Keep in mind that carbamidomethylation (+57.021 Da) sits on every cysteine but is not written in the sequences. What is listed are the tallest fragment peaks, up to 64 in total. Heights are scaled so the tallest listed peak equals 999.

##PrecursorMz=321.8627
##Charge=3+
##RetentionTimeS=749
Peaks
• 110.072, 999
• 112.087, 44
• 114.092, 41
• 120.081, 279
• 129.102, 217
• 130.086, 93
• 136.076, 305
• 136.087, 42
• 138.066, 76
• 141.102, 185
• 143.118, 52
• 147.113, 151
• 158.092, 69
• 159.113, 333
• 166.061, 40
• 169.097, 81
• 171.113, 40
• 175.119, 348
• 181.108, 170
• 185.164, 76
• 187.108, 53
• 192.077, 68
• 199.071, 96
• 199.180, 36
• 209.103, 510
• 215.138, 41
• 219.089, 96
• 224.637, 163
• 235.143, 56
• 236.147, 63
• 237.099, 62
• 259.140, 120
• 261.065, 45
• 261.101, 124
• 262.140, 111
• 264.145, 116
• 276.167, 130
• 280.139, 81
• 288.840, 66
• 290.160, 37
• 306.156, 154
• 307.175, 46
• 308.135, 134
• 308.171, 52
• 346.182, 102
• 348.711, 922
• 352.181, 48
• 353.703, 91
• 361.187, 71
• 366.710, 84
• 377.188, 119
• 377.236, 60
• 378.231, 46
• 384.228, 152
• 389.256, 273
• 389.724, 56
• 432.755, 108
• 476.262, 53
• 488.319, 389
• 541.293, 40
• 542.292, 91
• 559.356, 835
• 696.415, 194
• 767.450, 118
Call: VPAHAVITR
ID confidence: 99%
Mods: none
Elemental formula: C43H74N14O11
Matched intensity: 60%
Bond coverage: 7 of 8
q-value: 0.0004
Precursor neutral mass: 962.566 Da
Stretches of unproven order: V6-I7
Fragment matches:
y1+: 175.119
y2+: 276.167
y4+: 488.319
y5+: 559.356
y6+: 696.415
y6++: 348.711
y7+: 767.450
y7++: 384.228
y8++: 432.755
y8+++: 288.840
b5+: 476.262
y1-NH3+: 158.092
y2-NH3+: 259.140
y4-NH3++: 236.147
int(PA-CO): 141.102
int(AV-CO): 143.118
int(PA): 169.097
int(AV): 171.113
int(AH-CO): 181.108
int(AH): 209.103
int(IT): 215.138
int(AHA): 280.139
int(PAH): 306.156
int(HAV): 308.171
imm(H): 110.072
imm(R-NH3): 112.087

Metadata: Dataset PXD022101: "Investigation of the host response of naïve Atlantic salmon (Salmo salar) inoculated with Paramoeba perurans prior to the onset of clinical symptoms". Sample organism: Salmo salar. Recorded for this sample: material: blood serum. Enzyme: trypsin. Setup: Q Exactive, HCD.